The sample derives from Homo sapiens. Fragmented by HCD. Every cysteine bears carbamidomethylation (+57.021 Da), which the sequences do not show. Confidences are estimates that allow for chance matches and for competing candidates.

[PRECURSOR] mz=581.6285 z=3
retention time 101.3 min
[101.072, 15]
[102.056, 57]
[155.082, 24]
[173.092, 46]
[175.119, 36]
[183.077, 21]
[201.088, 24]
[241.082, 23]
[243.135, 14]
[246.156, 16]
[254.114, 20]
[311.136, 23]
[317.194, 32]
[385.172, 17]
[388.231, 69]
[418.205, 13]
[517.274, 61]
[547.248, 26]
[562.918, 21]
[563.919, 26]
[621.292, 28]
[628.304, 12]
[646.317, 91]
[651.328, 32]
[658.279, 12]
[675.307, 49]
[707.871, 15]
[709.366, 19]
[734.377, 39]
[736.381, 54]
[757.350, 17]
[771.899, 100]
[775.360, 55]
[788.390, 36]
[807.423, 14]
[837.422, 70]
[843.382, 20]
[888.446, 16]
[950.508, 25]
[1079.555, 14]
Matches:
1. EAAGLREQLEEEAAAR, 0.99
Modified residues: none
Precursor mass error: +2.4 ppm
Matched intensity: 74%
Taxon: Homo sapiens
Precursor neutral mass: 1741.864 Da
Residues the ladder does not order: R6-Q8
Annotated peaks:
m/z 101.072: immonium Q
m/z 102.056: a1
m/z 173.092: a2
m/z 175.119: y1
m/z 183.077: b2-H2O
m/z 201.088: b2
m/z 243.135: internal LE
m/z 246.156: y2
m/z 254.114: b3-H2O
m/z 311.136: b4-H2O
m/z 317.194: y3
m/z 388.231: y4
m/z 517.274: y5
m/z 628.304: y6-H2O
m/z 646.317: y6
m/z 651.328: y11^2+
m/z 707.871: y12^2+
m/z 709.366: b7-H2O
m/z 736.381: y13^2+
m/z 757.350: y7-H2O
m/z 771.899: y14^2+
m/z 775.360: y7
m/z 807.423: y15^2+
m/z 837.422: b8-H2O
m/z 888.446: y8
m/z 950.508: b9-H2O
m/z 1079.555: b10-H2O